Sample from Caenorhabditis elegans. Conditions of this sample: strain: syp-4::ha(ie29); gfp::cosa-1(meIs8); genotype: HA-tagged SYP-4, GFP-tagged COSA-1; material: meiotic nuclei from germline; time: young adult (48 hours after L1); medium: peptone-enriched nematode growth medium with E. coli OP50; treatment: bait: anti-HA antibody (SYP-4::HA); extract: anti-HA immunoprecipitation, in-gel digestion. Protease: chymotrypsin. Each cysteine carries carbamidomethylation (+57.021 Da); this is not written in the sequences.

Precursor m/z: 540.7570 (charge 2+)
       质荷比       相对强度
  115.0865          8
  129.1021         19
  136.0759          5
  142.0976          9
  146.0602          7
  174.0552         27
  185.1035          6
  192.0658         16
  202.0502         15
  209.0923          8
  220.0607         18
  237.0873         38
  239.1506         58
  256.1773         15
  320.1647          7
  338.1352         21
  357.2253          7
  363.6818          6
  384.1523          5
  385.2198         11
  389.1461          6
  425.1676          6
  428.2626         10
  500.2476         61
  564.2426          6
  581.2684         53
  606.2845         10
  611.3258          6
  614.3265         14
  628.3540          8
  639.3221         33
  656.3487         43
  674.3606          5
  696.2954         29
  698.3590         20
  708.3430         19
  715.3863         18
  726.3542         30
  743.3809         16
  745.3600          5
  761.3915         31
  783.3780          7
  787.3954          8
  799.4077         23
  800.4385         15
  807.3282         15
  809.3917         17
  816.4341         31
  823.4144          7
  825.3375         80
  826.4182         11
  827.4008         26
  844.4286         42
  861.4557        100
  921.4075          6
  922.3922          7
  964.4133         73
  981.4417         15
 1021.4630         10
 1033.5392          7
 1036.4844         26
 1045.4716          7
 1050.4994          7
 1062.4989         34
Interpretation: VREDRSTW(+31.99)
Estimated confidence: very likely
Modifications: dioxidation on W8; Calculated mass: 1079.4996 Da; Precursor error: -0.1 ppm; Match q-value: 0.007; Species: Caenorhabditis elegans
Ions assigned: [(237.0873, "y(1)"), (338.1352, "y(2)"), (425.1676, "y(3)"), (581.2684, "y(4)"), (696.2954, "y(5)"), (825.3375, "y(6)"), (981.4417, "y(7)"), (256.1773, "b(2)"), (385.2198, "b(3)"), (500.2476, "b(4)"), (656.3487, "b(5)"), (743.3809, "b(6)"), (844.4286, "b(7)"), (564.2426, "y(4)-NH3"), (807.3282, "y(6)-H2O"), (964.4133, "y(7)-NH3"), (239.1506, "b(2)-NH3"), (639.3221, "b(5)-NH3"), (320.1647, "b(5)-NH3++"), (726.3542, "b(6)-NH3"), (363.6818, "b(6)-NH3++"), (826.4182, "b(7)-H2O"), (827.4008, "b(7)-NH3"), (357.2253, "a(3)"), (628.3540, "a(5)"), (715.3863, "a(6)"), (816.4341, "a(7)")]